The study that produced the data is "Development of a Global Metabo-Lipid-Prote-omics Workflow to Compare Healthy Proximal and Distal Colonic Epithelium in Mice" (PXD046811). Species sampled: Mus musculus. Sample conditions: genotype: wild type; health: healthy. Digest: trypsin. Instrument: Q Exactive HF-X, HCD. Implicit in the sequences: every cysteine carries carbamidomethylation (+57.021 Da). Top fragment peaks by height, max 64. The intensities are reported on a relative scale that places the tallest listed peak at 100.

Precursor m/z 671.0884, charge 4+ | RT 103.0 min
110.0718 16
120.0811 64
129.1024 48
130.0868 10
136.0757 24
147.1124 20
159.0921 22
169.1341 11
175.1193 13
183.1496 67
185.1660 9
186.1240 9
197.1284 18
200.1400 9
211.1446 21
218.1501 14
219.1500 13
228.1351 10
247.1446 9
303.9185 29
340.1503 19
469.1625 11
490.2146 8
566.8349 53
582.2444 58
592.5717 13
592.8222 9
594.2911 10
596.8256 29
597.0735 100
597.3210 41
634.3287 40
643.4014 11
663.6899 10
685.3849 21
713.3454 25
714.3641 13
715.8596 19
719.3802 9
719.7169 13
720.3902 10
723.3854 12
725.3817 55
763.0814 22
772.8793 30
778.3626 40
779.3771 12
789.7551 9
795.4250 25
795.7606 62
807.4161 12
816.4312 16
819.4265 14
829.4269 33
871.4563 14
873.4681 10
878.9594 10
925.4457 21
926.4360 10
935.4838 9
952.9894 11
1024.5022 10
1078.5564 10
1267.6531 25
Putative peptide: HCGNIPVFVINYPSELKPFYMR (confidence 99%)
Chemical formula: C125H185N31O31S2
Theoretical neutral mass: 2680.3294 Da
Intensity explained: 38%
Source protein: Asparaginyl-tRNA synthetase (Nars2, Q8BGV0)
Species: Mus musculus
Order taken from the database: H1-C2, G3-N4, P13-K17, P18-M21
Peak annotations: 175.1193: y1, 713.3454: y5, 1267.6531: y10, 634.3287: y10++, 715.8596: y11++, 772.8793: y12++, 829.4269: y13++, 878.9594: y14++, 795.4250: y20+++, 469.1625: b4, 582.2444: b5, 340.1503: b6++, 778.3626: b7, 925.4457: b8, 1024.5022: b9, 110.0718: Imm-H, 120.0811: Imm-F, 136.0757: Imm-Y, 795.7606: y20+++ isotope